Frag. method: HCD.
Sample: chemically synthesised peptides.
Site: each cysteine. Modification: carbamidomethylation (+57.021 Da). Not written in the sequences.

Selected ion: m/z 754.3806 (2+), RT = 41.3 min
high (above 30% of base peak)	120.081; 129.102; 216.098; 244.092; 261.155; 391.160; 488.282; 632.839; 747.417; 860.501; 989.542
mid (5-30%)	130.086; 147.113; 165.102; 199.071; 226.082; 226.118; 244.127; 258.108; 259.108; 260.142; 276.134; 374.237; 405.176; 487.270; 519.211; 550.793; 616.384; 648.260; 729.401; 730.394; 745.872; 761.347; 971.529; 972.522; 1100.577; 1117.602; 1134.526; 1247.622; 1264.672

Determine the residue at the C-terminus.
Lysine, symbol K.

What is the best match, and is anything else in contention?
NEFQEIMKNINK, probability 0.99

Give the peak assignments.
{"immonium F": 120.081, "y1-H2O": 129.102, "y1-NH3": 130.086, "y1": 147.113, "a2": 216.098, "b2-H2O": 226.082, "b2": 244.092, "y2-NH3": 244.127, "int QE": 258.108, "int MK": 260.142, "y2": 261.155, "int FQ": 276.134, "y3": 374.237, "b3": 391.160, "int EFQ": 405.176, "int IMKN": 487.270, "y4": 488.282, "y9-NH3 2+": 550.793, "y10 2+": 632.839, "b5": 648.260, "y6-NH3": 730.394, "precursor-NH3 2+": 745.872, "y6": 747.417, "b6": 761.347, "y7": 860.501, "y8-H2O": 971.529, "y8-NH3": 972.522, "y8": 989.542, "y9-NH3": 1100.577, "y9": 1117.602, "b9": 1134.526, "y10": 1264.672}

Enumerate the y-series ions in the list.
y1, y2, y3, y4, y6, y7, y8, y9 and y10.